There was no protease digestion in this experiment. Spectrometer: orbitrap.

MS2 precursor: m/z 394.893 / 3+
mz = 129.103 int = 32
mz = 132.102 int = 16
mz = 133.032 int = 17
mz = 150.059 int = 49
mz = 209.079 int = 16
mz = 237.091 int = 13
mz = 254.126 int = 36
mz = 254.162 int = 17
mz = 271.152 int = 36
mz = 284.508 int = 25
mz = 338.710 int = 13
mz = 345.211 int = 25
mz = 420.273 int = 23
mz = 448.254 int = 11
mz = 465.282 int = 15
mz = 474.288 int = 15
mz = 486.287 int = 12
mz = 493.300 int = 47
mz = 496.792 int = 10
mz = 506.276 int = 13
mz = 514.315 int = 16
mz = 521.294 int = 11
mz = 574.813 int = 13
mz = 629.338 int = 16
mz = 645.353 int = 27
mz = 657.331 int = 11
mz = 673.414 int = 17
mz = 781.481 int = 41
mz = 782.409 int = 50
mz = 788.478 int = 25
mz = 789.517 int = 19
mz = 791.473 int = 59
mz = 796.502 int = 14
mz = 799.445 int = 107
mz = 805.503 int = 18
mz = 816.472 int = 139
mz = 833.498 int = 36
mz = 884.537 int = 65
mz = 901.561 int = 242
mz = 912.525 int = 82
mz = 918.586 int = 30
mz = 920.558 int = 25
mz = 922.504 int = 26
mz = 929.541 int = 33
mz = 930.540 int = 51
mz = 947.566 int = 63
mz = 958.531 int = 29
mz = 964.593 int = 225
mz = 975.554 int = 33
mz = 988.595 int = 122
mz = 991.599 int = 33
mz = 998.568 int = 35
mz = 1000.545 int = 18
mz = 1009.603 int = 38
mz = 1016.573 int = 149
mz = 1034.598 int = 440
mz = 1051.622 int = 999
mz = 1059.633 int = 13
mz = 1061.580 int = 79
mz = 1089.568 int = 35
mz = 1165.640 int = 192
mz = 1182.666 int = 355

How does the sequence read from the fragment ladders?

A precursor at m/z 394.893 with charge 3+ means a neutral mass of 1181.657 Da.

y series, C-terminal residue first, counted from water plus a proton (19.018):
y1 150.059: +131.041 = M
y2 237.091: +87.032 = S
y4 506.276: +269.185 = tentatively L/I + R, order unknown
y6 799.445: +293.169 = tentatively H + R, order unknown
y7 912.525: +113.080 = L/I
The whole peptide (MH+) lies 270.14 above the last y ion, matching tentatively N + R, order unknown

b series, N-terminal end first, starting from the mass of a proton (1.007):
b2 271.152: +270.145 = tentatively N + R, order unknown
b4 521.294: +250.142 = tentatively H + L/I, order unknown
b6 833.498: +312.204 = tentatively R + R
(MH+ - H2O) less the final b ion: 331.16 = a gap, not read here

The complement of y 799.445 lies 137.07 from b 521.294: H
The complement of y 506.276 lies 156.10 from b 521.294: R
The complement of y 506.276 lies 156.10 from b 833.498: R
The complement of y 237.091 lies 113.08 from b 833.498: L/I

Sequence with mass gaps: <gap 270.145>LHRRLSM. Any L could be I.

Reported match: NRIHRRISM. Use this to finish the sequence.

270.145 = NR (calculated 270.144)
Total: 1181.656 Da calculated, 1181.657 Da from the precursor.

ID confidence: 99%
Peak labels:
| m/z | ion |
|---|---|
| 150.059 | y1+ |
| 237.091 | y2+ |
| 254.126 | b2-NH3+ |
| 271.152 | b2+ |
| 448.254 | y7-NH3++ |
| 465.282 | b7-NH3++ |
| 493.300 | a4+ |
| 506.276 | y4+ |
| 521.294 | b4+ |
| 645.353 | y5-NH3+ |
| 782.409 | y6-NH3+ |
| 799.445 | y6+ |
| 805.503 | a6+ |
| 816.472 | b6-NH3+ |
| 833.498 | b6+ |
| 912.525 | y7+ |
| 1182.666 | precursor+ |